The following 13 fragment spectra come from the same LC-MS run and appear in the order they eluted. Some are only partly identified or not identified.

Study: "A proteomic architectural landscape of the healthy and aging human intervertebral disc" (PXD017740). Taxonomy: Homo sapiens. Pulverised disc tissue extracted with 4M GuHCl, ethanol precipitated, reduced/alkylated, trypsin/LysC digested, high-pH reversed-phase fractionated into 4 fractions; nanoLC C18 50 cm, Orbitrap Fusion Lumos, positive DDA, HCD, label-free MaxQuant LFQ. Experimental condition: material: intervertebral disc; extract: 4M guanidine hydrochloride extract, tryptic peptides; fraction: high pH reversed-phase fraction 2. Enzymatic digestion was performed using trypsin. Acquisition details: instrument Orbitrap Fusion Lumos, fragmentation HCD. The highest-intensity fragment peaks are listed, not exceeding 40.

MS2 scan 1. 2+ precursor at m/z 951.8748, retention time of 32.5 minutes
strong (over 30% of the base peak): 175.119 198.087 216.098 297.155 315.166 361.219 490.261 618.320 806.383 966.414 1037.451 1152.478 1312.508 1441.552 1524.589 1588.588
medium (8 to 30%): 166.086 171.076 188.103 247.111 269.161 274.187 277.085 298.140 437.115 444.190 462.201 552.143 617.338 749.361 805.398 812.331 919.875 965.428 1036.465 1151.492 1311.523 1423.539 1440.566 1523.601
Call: NTVM(ox)EC(cam)DAC(cam)GMQQ(deam)SVR, probability 0.95
What each peak is: 1312.508 y11, 1441.552 y12, 1037.451 y9, 966.414 y8, 806.383 y7, 1152.478 y10, 216.098 b2, 1524.589 y13-CH4SO, 361.219 y3, 297.155 b3-H2O, 1588.588 y13, 618.320 y5, 315.166 b3, 198.087 b2-H2O, 490.261 y4, 175.119 y1, 188.103 a2, 277.085 int. M(ox)E, 462.201 b4, 1423.539 y12-H2O, 749.361 y6, 437.115 int. M(ox)EC(cam), 247.111 int. VM(ox), 274.187 y2, 298.140 b3-NH3, 919.875 p-CH4SO^2, 444.190 b4-H2O, 552.143 int. M(ox)EC(cam)D

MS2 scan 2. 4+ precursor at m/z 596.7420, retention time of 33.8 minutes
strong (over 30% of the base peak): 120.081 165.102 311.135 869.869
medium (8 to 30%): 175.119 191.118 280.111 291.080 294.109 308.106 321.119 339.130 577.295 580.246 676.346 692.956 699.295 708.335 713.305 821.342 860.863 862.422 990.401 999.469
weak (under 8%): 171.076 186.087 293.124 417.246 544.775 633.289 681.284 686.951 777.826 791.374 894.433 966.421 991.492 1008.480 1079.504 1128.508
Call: FC(cam)PD(-h2o)GSPSEC(cam)HEHADC(cam)VLER, probability 0.55; else FC(cam)PDGS(-h2o)PSEC(cam)HEHADC(cam)VLER, probability 0.35
What each peak is, assuming the first: 869.869 y14^2, 120.081 Imm-F, 308.106 b2, 339.130 int. PD(-h2o)GS, 692.956 y18^3, 821.342 y13^2, 860.863 y14-H2O^2, 280.111 a2, 676.346 y5, 580.246 y14^3, 990.401 y17^2, 999.469 y8, 175.119 y1, 713.305 y11^2, 791.374 y6, 417.246 y3, 777.826 y12^2, 1128.508 y9, 633.289 y10^2

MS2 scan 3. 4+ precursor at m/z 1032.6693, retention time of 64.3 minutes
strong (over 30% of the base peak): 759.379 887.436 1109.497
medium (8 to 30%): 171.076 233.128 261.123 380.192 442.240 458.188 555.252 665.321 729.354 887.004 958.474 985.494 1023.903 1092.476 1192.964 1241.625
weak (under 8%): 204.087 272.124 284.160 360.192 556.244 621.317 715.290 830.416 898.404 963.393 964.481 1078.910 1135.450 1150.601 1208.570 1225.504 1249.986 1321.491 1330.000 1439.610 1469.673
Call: IGDTC(cam)DN(deam)NQDIDEDGHQNNLDNC(cam)PYVPNANQADHDK at M+1, probability 0.50
What each peak is: 1109.497 y10, 555.252 y10^2, 1092.476 y10-NH3, 1192.964 b21^2, 1208.570 y11, 1330.000 b23^2, 1249.986 b22^2, 1321.491 b23-NH3^2, 1078.910 b19^2, 898.404 y8, 1135.450 b20^2, 360.192 int. PYV

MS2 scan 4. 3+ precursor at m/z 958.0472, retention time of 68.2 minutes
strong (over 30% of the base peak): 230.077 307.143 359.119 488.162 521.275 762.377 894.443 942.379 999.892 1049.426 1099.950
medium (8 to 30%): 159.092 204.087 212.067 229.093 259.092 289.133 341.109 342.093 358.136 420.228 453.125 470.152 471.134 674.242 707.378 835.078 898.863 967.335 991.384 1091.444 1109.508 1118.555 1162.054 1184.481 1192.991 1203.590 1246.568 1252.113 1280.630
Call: NN(deam)EEWTVDSC(cam)TEC(cam)HC(cam)QNSVTIC(cam)K, probability 0.50; else N(deam)NEEWTVDSC(cam)TEC(cam)HC(cam)QNSVTIC(cam)K, probability 0.45
What each peak is, assuming the first: 999.892 y16^2, 307.143 y2, 521.275 y4, 1099.950 y18^2, 230.077 b2, 942.379 y15^2, 1049.426 y17^2, 359.119 b3, 488.162 b4, 1192.991 y19^2, 420.228 y3, 342.093 b3-NH3, 991.384 y16-NH3^2, 471.134 b4-NH3, 159.092 Imm-W, 212.067 b2-H2O, 341.109 b3-H2O, 674.242 b5, 1109.508 y9, 259.092 int. EE, 470.152 b4-H2O, 1091.444 y18-NH3^2, 898.863 y14^2, 707.378 y6, 1184.481 y19-NH3^2, 289.133 y2-H2O, 1246.568 y10

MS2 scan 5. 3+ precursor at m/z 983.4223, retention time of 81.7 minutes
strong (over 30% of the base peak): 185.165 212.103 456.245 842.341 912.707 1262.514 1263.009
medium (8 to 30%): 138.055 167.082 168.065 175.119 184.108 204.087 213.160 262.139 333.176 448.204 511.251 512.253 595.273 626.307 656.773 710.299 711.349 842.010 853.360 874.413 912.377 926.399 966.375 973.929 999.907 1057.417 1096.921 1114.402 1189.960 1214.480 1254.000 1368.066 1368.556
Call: LVPNPGQEDADRDGVGDVC(cam)Q(deam)DDFDADK, probability 0.85
What each peak is: 1263.009 y23^2, 912.707 y25^3, 185.165 a2, 595.273 y5, 1368.556 y25^2, 710.299 y6, 1214.480 y22^2, 333.176 y3, 1254.000 y23-H2O^2, 999.907 y18^2, 1057.417 y19^2, 1114.402 y9, 213.160 b2, 448.204 y4, 262.139 y2

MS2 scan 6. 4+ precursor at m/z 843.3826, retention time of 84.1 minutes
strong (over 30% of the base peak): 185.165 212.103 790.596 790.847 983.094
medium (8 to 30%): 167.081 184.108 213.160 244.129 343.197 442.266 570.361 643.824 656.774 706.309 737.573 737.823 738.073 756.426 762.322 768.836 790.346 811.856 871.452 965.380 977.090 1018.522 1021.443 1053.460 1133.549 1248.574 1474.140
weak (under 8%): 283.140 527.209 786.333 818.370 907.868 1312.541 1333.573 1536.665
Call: LVPNPGQEDADRDGVGDVC(cam)QDDFDADKVVD(-h2o)K, probability 0.40
What each peak is: 983.094 y27^3, 212.103 int. PN, 185.165 a2, 790.596 y29^4 isotope, 790.847 y29^4 2nd isotope, 790.346 y29^4, 343.197 y3, 184.108 int. PN-CO, 1248.574 y11, 1053.460 y29^3, 756.426 y7, 1018.522 y9, 871.452 y8, 244.129 y2, 1133.549 y10, 213.160 b2, 977.090 b27^3, 768.836 y13^2, 442.266 y4, 1474.140 y27^2, 570.361 y5, 818.370 y14^2, 527.209 int. PGQED, 283.140 int. PGQ, 1536.665 y13

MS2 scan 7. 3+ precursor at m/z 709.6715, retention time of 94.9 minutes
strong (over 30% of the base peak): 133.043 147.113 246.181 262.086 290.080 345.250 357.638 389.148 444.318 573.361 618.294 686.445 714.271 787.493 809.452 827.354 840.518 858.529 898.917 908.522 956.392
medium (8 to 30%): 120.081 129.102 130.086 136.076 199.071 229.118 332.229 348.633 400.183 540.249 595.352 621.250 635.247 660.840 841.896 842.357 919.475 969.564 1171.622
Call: C(cam)EVMHGIEDSE(-h2o)ATLEVVVK, probability 0.35; else C(cam)EVMHGIED(-h2o)SEATLEVVVK, probability 0.30; else C(cam)EVMHGIEDS(-h2o)EATLEVVVK, probability 0.20
What each peak is, assuming the first: 787.493 y7, 573.361 y5, 686.445 y6, 858.529 y8, 290.080 b2, 147.113 y1, 827.354 b7, 246.181 y2, 714.271 b6, 262.086 a2, 444.318 y4, 956.392 b8, 840.518 y8-H2O, 345.250 y3, 357.638 b6^2, 389.148 b3, 133.043 a1, 129.102 y1-H2O, 635.247 b11^2, 199.071 int. SE(-h2o), 969.564 y9, 348.633 b6-H2O^2, 229.118 int. EV, 130.086 y1-NH3, 1171.622 y11, 842.357 b15^2, 919.475 y17^2

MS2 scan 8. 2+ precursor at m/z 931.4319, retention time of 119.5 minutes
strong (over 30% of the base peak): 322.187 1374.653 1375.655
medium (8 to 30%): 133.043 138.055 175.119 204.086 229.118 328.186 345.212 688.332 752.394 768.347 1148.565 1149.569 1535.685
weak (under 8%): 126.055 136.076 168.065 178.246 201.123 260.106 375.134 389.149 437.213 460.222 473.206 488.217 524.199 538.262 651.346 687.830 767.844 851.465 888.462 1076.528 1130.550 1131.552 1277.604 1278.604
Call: IDVC(cam)PEN(-nh3)AEVTLTDFR, probability 0.70
What each peak is: 1374.653 y12, 322.187 y2, 229.118 b2, 328.186 b3, 752.394 y6, 133.043 Imm-C(cam), 175.119 y1, 1148.565 y10, 851.465 y7, 1131.552 y10-H2O isotope, 260.106 int. VC(cam), 524.199 int. PEN(-nh3)AE, 1130.550 y10-H2O, 767.844 y13^2, 687.830 y12^2, 538.262 y4, 375.134 int. DVC(cam), 1277.604 y11, 488.217 b4, 460.222 a4, 201.123 a2, 651.346 y5, 437.213 y3

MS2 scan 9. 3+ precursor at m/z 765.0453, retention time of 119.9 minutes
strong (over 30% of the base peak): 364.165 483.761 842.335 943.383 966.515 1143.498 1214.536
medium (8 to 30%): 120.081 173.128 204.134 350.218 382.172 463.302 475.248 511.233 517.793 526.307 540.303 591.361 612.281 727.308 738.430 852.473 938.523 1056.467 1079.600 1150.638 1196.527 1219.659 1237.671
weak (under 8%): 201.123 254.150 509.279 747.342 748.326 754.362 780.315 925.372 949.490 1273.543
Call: none found

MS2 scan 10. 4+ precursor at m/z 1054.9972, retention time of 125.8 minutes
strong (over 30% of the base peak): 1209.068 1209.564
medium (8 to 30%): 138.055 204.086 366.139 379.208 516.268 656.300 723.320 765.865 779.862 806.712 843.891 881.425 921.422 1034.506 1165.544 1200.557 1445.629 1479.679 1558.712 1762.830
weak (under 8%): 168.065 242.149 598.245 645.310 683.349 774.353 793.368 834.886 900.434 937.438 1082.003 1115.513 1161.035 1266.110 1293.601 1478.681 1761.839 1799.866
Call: TPFVTHPGYDTGN(deam)GIQLPGTSGQQ(deam)PSVGQQMIFEEHGFR, probability 0.45; else TPFVTHPGYDTGN(deam)GIQLPGTSGQ(deam)QPSVGQQMIFEEHGFR, probability 0.40
What each peak is, assuming the first: 1209.564 y22^2, 921.422 y7, 843.891 b16^2, 806.712 y22^3, 1200.557 y22-H2O^2, 1034.506 y8, 881.425 y15^2, 723.320 b14^2, 516.268 y4, 1165.544 y9, 379.208 y3, 779.862 b15^2, 1558.712 b15, 1445.629 b14, 1266.110 y23^2, 834.886 b16-H2O^2, 774.353 y6, 1115.513 b10, 683.349 b6, 645.310 y5, 1478.681 y12, 900.434 b17^2, 1799.866 b17, 1761.839 y15, 1161.035 y21^2, 1082.003 y19^2, 242.149 int. IQ, 1293.601 y10, 937.438 y16-NH3^2

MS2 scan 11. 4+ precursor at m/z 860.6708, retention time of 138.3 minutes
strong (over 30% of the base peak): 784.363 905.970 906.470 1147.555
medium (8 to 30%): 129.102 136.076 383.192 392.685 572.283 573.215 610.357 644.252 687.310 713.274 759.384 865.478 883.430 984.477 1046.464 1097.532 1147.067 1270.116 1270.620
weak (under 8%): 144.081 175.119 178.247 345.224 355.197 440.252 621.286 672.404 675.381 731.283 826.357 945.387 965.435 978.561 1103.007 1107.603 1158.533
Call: KVPDGLPSALEQLYMEH(cam)NNVYTVPDSYFR, probability 0.50; else KVPDGLPSALEQLYM(cam)EHNNVYTVPDSYFR, probability 0.10; else KVPDGLPSALEQLYME(cam)HNNVYTVPDSYFR, probability 0.05
What each peak is, assuming the first: 784.363 y6, 572.283 y4, 984.477 y8, 392.685 y6^2, 1270.620 b22-NH3^2, 136.076 Imm-Y, 1097.532 b19^2, 1147.067 b20^2, 1046.464 y16^2, 383.192 int. PDGL, 610.357 b6, 865.478 b9, 687.310 y5, 1270.116 b22-H2O^2, 883.430 y7, 978.561 b10, 355.197 int. GLPS, 1158.533 y18-NH3^2, 1107.603 b11, 175.119 y1, 440.252 b4, 1103.007 y17^2

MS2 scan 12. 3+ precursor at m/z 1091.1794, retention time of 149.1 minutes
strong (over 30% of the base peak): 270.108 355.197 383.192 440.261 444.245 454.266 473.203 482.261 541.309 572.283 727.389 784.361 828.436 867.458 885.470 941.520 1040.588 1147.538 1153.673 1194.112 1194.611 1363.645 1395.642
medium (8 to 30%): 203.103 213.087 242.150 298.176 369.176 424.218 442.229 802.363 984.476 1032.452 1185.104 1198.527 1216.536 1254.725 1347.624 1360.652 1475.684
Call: VPDGLPSALEQLYM(ox)EHN(deam)NVYTVPDSYFR, probability 0.70; else VPDGLP(ox)SALEQLYMEHN(deam)NVYTVPDSYFR, probability 0.15
What each peak is, assuming the first: 784.361 y6, 454.266 a5, 383.192 int. PDGL, 572.283 y4, 355.197 int. GLPS, 1395.642 y23^2, 270.108 int. PDG, 482.261 b5, 1147.538 y9, 1363.645 y23-CH4SO^2, 298.176 int. LPS, 984.476 y8, 369.176 b4, 1360.652 y11, 442.229 int. ALEQ, 1475.684 y12

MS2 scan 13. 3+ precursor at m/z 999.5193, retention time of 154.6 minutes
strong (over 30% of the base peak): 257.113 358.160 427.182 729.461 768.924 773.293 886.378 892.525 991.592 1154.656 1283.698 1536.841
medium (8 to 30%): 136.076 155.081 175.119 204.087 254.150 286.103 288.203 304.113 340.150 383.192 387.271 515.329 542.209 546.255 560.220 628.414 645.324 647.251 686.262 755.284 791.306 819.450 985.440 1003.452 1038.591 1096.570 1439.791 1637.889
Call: (fo)-EVTSDSGSIVVSGLTPGVEYVYTIQVLR, probability 0.90
What each peak is: 1536.841 y13, 892.525 y7, 768.924 y13^2, 1283.698 y10, 358.160 b3, 1154.656 y9, 886.378 b9-H2O, 991.592 y8, 257.113 b2, 427.182 b4-H2O, 773.293 b8-H2O, 729.461 y6, 383.192 int. PGVE, 515.329 y4, 340.150 b3-H2O, 647.251 b6, 686.262 b7-H2O, 628.414 y5, 175.119 y1, 542.209 b5-H2O, 1637.889 y14, 645.324 int. PGVEYV, 819.450 y14^2, 254.150 int. PGV, 546.255 int. PGVEY, 1003.452 b10, 155.081 int. PG, 1439.791 y12, 985.440 b10-H2O, 791.306 b8, 560.220 b5, 288.203 y2, 136.076 Imm-Y, 387.271 y3, 286.103 int. TSD-H2O, 304.113 int. TSD